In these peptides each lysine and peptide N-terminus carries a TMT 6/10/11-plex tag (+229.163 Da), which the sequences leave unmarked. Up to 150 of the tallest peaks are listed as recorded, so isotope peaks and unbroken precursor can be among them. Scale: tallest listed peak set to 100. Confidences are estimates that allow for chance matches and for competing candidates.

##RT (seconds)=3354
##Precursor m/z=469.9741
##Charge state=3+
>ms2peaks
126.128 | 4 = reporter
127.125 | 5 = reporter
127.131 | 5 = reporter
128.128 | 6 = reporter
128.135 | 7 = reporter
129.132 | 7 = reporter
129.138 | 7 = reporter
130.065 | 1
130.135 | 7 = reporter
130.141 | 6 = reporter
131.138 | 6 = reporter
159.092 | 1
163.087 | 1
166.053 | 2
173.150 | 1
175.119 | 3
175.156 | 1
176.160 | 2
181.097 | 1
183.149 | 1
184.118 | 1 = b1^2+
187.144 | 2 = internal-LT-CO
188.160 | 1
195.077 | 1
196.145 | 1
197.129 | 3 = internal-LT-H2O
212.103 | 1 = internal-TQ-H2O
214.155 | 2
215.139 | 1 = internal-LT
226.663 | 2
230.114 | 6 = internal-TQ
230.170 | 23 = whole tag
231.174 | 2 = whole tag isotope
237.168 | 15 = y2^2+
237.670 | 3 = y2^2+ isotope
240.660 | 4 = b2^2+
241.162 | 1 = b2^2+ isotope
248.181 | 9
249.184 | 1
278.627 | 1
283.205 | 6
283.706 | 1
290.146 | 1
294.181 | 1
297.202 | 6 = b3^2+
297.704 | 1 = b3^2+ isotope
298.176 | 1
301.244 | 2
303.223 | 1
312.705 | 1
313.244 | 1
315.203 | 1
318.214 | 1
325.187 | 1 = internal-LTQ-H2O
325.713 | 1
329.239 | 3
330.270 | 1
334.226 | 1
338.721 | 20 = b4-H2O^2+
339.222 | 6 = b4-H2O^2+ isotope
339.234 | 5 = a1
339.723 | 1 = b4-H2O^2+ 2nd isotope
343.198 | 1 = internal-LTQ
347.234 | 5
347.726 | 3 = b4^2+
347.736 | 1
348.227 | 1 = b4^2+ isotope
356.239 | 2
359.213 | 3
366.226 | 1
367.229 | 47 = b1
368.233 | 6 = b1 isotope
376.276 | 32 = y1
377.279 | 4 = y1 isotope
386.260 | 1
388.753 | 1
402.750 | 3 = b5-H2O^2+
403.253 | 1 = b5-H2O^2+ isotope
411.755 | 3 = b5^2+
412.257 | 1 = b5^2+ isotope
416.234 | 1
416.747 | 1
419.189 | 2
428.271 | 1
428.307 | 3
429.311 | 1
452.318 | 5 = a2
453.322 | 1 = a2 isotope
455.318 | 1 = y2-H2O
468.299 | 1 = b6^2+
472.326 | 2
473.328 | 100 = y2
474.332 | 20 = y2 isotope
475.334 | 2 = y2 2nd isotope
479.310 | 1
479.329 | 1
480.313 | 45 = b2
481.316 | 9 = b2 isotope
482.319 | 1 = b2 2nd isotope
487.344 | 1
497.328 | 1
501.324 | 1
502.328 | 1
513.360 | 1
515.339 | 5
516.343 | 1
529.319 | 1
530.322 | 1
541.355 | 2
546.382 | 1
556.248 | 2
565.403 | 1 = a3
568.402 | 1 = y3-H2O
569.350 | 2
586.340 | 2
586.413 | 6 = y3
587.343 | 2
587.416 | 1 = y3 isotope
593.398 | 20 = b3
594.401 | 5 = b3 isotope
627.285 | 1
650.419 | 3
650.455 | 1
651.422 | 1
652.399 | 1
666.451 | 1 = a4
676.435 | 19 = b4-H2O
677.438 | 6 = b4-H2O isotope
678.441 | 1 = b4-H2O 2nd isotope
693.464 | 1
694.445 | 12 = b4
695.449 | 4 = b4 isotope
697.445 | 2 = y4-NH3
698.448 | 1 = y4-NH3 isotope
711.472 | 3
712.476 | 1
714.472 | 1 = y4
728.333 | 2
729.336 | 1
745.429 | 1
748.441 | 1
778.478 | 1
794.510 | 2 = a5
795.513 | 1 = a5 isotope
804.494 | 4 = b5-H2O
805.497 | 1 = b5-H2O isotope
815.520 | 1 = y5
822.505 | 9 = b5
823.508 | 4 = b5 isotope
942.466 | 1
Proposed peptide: HILTQLPK
Posterior probability: 0.99
Modified residues: only the fixed ones
Theoretical neutral mass: 1406.9015 Da
Precursor mass error: -0.7 ppm
Bond coverage: 7 of 7
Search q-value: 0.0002
Species: Drosophila melanogaster
Measured neutral mass: 1406.900 Da
Stretches of unproven order: none

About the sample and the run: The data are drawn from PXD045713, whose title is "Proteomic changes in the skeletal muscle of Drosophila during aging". Derived from Drosophila melanogaster. Conditions of this sample: run type: fraction series; strain: w1118; material: thorax (skeletal muscle), male; mixed conditions: age 1 week and 8 weeks; fraction: 12. The protease here was trypsin. Instrument = Orbitrap Fusion; fragmentation = HCD.